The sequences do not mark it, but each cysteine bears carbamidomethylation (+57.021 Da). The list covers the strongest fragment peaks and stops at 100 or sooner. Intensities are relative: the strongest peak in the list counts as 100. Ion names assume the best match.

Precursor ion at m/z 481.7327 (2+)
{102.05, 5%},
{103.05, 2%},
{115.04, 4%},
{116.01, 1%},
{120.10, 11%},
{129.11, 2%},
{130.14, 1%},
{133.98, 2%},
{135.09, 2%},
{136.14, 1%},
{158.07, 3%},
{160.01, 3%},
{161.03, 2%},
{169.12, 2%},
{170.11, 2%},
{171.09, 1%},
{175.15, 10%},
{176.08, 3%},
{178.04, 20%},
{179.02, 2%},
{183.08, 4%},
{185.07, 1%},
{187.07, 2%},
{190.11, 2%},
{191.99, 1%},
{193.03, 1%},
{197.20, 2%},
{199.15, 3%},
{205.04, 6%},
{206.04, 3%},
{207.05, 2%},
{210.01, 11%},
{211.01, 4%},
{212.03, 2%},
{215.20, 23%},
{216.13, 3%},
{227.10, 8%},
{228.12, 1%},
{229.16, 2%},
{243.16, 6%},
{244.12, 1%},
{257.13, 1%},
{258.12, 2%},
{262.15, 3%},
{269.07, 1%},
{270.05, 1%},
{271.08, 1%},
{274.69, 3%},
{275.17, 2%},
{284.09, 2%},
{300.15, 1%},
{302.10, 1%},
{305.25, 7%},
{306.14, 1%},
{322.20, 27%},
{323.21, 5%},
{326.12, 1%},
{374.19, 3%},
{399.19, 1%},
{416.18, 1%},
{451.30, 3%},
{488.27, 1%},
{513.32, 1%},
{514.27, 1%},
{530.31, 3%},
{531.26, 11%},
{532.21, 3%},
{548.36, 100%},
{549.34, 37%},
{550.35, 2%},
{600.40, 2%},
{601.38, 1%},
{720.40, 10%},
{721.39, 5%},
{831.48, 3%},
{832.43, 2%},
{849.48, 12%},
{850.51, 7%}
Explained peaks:
548.36: y4
549.34: y4 iso1
322.20: y2
215.20: a2
849.48: y7
120.10: imm(F)
531.26: y4-NH3
175.15: y1
720.40: y6
850.51: y7 iso1
305.25: y2-NH3
243.16: b2
721.39: y6 iso1
532.21: y4-NH3 iso1
158.07: y1-NH3
274.69: y4^2
451.30: y3
831.48: y7-H2O
530.31: y4-H2O
Ranked matches:
- IEGDPEFR	secure, 99%
Molecular formula: C42H63N11O15
Bonds covered: 6 of 7
Precursor neutral mass: 961.451 Da

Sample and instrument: For digestion, trypsin was used. Fragmentation: HCD. Fragment masses are of low resolution, good to about 0.5 m/z.